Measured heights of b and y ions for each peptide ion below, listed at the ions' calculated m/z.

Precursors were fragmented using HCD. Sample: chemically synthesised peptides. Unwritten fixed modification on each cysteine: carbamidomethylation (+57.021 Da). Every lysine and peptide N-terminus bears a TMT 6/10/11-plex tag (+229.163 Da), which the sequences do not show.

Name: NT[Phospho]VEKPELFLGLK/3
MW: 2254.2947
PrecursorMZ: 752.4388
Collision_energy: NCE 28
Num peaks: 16
344.213 60 b1
376.276 190 y1
489.360 60 y2
525.227 240 b2
546.381 210 y3
555.802 509 b5++
659.465 100 y4
668.849 220 b7++
798.926 190 b9++
806.534 100 y5
816.510 280 y10++
855.468 280 b10++
866.045 999 y11++
919.618 70 y6
940.520 70 b12++
1145.713 210 y8

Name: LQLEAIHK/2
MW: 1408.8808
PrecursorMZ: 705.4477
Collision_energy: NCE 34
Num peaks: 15
343.254 500 b1
376.276 909 y1
471.313 529 b2
513.335 999 y2
534.324 70 y7++
584.397 340 b3
626.419 320 y3
697.456 500 y4
713.440 619 b4
784.477 759 b5
826.498 360 y5
897.561 819 b6
939.582 340 y6
1034.620 250 b7
1067.641 350 y7

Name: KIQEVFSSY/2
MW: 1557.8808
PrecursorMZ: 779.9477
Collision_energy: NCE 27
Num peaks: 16
182.081 60 y1
269.113 110 y2
356.145 50 y3
479.310 360 b4++
503.214 40 y4
528.845 749 b5++
587.428 70 b1
602.379 999 b6++
645.895 959 b7++
689.411 609 b8++
700.512 40 b2
828.571 40 b3
957.613 70 b4
1056.682 120 b5
1203.750 70 b6
1290.782 30 b7

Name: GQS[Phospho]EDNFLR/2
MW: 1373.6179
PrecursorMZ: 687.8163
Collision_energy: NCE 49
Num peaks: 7
175.119 999 y1
287.192 280 b1
288.203 140 y2
415.250 190 b2
435.271 80 y3
549.314 340 y4
664.341 30 y5

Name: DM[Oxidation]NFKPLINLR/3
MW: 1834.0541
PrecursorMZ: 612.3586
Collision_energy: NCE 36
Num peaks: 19
175.119 884 y1
288.203 77 y2
345.197 442 b1
363.237 19 y6++
402.246 115 y3
492.233 38 b2
515.330 96 y4
555.805 634 b5++
604.331 38 b6++
615.400 269 y8++
660.873 230 b7++
672.422 346 y9++
717.415 135 b8++
725.467 999 y6
745.939 96 y10++
753.344 19 b4
774.436 307 b9++
830.978 115 b10++
1082.725 38 y7

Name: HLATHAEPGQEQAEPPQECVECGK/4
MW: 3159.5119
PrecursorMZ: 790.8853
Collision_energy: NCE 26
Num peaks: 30
297.168 50 y3++
361.689 30 y4++
376.276 70 y1
411.223 20 y5++
433.297 270 y2
467.576 20 b11+++
480.313 20 b2
491.238 30 y6++
495.272 50 b7++
533.941 30 b13+++
572.309 30 b9++
593.328 290 y3
636.338 100 b10++
668.315 40 y9++
700.860 140 b11++
716.842 699 y10++
722.370 370 y4
764.889 150 b12++
789.457 30 b5
800.407 270 b13++
821.439 100 y5
860.494 40 b6
864.929 999 b14++
913.455 40 b15++
981.469 60 y6
989.537 190 b7
1026.011 20 b17++
1090.532 20 b18++
1110.512 30 y7
1335.623 30 y9

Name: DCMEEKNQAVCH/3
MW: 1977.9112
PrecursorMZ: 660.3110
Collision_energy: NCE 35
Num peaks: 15
156.077 999 y1
316.107 380 y2
345.197 180 b1
415.176 40 y3
486.213 40 y4
505.228 90 b2
626.309 180 b6++
636.268 50 b3
683.331 270 b7++
747.360 460 b8++
765.311 30 b4
782.879 829 b9++
832.413 420 b10++
894.353 40 b5
912.428 160 b11++